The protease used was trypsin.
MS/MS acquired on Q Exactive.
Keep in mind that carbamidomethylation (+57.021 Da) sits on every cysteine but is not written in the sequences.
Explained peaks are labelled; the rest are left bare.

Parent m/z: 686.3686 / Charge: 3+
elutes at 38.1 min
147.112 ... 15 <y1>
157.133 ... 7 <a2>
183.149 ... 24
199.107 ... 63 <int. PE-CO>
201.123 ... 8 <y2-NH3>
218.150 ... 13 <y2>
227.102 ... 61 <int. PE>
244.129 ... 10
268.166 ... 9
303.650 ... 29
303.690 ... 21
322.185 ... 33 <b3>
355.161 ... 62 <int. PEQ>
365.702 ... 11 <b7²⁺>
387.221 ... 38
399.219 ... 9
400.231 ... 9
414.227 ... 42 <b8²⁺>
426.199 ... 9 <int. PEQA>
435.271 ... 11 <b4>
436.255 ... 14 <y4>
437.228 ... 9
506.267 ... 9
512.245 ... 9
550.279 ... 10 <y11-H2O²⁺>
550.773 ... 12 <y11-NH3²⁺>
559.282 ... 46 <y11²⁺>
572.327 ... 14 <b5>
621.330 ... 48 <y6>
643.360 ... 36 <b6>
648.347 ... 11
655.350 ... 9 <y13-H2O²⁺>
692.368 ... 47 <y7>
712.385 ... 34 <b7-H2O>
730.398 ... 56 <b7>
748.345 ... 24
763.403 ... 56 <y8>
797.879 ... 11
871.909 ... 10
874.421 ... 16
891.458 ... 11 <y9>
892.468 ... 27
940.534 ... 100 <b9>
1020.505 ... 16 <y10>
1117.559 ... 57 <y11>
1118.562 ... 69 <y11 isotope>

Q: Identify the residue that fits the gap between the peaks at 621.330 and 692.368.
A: A gap of 71.038 fits alanine (A), residue mass 71.037.

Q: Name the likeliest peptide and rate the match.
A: IAHIHASPIPEQAAGQFAAK - 99%

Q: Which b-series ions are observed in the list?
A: b3, b4, b5, b6, b7, b8 and b9.

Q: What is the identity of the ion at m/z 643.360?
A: m/z 643.360 is due to b6, that is, the first 6 residues (IAHIHA), charge 1+.

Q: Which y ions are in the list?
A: y1, y2, y4, y6, y7, y8, y9, y10 and y11.

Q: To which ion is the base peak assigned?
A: m/z 940.534 represents b9, namely the first 9 residues (IAHIHASPI), charge 1+.